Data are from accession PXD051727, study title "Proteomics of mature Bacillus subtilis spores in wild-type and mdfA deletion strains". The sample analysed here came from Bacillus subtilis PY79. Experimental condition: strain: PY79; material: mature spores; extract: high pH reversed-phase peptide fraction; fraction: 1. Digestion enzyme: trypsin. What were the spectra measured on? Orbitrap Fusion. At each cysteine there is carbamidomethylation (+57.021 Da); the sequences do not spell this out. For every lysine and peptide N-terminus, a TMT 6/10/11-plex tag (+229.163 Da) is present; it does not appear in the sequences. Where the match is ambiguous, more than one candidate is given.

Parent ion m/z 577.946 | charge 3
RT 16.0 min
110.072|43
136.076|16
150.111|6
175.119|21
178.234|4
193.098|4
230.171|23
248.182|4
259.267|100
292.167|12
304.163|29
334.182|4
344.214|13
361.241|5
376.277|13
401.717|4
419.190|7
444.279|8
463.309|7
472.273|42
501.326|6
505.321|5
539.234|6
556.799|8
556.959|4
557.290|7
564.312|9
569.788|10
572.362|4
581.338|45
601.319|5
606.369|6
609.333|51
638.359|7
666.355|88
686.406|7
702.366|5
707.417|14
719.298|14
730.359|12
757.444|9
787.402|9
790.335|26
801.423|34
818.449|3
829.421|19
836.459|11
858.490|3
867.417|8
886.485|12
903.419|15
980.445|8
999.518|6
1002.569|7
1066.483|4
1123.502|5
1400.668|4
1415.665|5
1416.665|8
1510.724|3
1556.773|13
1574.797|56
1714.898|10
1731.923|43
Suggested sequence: NQHGYLAGQDDER [secure, 99%]
Modifications: only the fixed ones
Calculated mass: 1730.8175 Da
Intensity explained: 51%
Bonds covered: 10 of 12
Protein match: Probable murein peptide carboxypeptidase (ykfA, O34851)
Taxon: Bacillus subtilis
Observed mass: 1730.816 Da
Order not shown by the fragments: G8-D10
Assigned peaks:
110.072|43 = imm(H)
136.076|16 = imm(Y)
150.111|6 = ?
175.119|21 = y1
178.234|4 = ?
193.098|4 = ?
230.171|23 = whole tag
248.182|4 = ?
259.267|100 = ?
292.167|12 = ?
304.163|29 = y2
334.182|4 = ?
344.214|13 = b1
361.241|5 = ?
376.277|13 = ?
401.717|4 = ?
419.190|7 = y3
444.279|8 = a2
463.309|7 = ?
472.273|42 = b2
501.326|6 = ?
505.321|5 = ?
539.234|6 = ?
556.799|8 = ?
556.959|4 = ?
557.290|7 = ?
564.312|9 = ?
569.788|10 = ?
572.362|4 = ?
581.338|45 = a3
601.319|5 = ?
606.369|6 = ?
609.333|51 = b3
638.359|7 = a4
666.355|88 = b4
686.406|7 = ?
702.366|5 = ?
707.417|14 = ?
719.298|14 = y6
730.359|12 = ?
757.444|9 = ?
787.402|9 = ?
790.335|26 = y7
801.423|34 = a5
818.449|3 = ?
829.421|19 = b5
836.459|11 = ?
858.490|3 = ?
867.417|8 = ?
886.485|12 = ?
903.419|15 = y8
980.445|8 = ?
999.518|6 = ?
1002.569|7 = ?
1066.483|4 = y9
1123.502|5 = y10
1400.668|4 = ?
1415.665|5 = ?
1416.665|8 = ?
1510.724|3 = ?
1556.773|13 = ?
1574.797|56 = ?
1714.898|10 = ?
1731.923|43 = ?
Likely also present: NEQEHFKGER (3+, m/z 577.97): 601.319: b3, 730.359: b4, 867.417: b5, 1002.569: y6